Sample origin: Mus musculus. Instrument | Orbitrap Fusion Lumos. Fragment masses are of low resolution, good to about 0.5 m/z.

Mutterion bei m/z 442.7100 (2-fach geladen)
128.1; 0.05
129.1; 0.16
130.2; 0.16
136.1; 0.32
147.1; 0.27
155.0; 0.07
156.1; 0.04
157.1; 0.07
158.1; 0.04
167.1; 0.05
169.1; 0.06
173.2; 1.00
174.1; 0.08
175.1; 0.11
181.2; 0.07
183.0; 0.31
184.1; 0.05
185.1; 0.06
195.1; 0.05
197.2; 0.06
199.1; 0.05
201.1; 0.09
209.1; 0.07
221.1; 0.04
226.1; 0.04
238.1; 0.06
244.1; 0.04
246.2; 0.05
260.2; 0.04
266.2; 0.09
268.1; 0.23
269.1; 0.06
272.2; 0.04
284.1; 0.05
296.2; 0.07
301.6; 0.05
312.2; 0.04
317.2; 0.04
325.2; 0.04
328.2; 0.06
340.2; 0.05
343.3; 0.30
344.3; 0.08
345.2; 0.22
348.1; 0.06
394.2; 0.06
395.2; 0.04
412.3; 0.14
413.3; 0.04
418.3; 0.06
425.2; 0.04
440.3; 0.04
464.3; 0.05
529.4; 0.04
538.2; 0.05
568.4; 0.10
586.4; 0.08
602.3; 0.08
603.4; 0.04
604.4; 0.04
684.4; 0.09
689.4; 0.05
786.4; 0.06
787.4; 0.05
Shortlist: {"SLSSS[Phospho]PVK": "uncertain", "SLS[Phospho]SSPVK": "outside chance", "SLSS[Phospho]SPVK": "outside chance", "S[Phospho]LSSSPVK": "outside chance"}
Protein's organism: Mus musculus | Measured neutral mass: 883.405 Da
Labelled peaks, assuming the first: {"y1-H2O": 129.1, "y1-NH3": 130.2, "y1": 147.1, "a2": 173.2, "b2-H2O": 183.0, "b2": 201.1, "y2": 246.2, "a3": 260.2, "y3-H2O": 325.2, "y3": 343.3, "y4-H3PO4": 412.3, "y4-H3PO4 isotope": 413.3, "y6-H3PO4": 586.4, "y6": 684.4}